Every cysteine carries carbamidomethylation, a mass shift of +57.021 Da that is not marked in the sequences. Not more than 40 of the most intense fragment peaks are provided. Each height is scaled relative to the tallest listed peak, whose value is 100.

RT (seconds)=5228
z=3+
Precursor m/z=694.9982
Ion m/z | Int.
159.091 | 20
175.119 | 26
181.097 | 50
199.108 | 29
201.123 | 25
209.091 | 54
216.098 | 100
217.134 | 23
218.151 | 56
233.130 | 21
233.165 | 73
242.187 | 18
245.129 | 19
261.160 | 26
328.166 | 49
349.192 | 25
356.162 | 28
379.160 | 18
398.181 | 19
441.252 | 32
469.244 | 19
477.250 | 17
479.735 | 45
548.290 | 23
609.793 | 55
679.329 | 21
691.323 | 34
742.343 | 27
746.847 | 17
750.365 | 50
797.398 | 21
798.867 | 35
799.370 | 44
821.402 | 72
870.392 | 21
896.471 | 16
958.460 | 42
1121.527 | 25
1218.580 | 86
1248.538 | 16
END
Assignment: EPFLSQYPYHAAMAGAMAK 99%
Mass error: +1.2 ppm | Intensity explained: 77% | Bonds covered: 12 of 18 | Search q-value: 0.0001 | Observed mass: 2081.973 Da
Assignments:
199.11  a2
201.12  y2-NH3
209.09  b2-H2O
216.10  internal SQ
217.13  internal PF-CO
218.15  y2
233.17  internal FL-CO
245.13  internal PF
261.16  internal FL
349.19  y3
356.16  b3-H2O
379.16  internal SQY
398.18  internal PYH
469.24  b4-H2O
477.25  y5
479.74  y10 2+
548.29  y6
609.79  y12 2+
679.33  y7
691.32  y13 2+
746.85  y14-NH3 2+
750.37  y8
798.87  y15 2+
799.37  y15 2+ isotope
821.40  y9
958.46  y10
1121.53  y11
1218.58  y12

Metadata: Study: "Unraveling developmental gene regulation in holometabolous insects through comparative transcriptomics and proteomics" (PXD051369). The biological material was derived from Bombyx mori. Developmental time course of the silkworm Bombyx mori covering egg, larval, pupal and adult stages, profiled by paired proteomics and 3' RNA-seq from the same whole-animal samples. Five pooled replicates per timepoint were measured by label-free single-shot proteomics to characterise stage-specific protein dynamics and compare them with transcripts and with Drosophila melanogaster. The sample: material: whole animal; time: egg, freshly laid (white); stage: egg. The enzyme used for digestion was trypsin. Data were collected with HCD fragmentation on Orbitrap Exploris 480.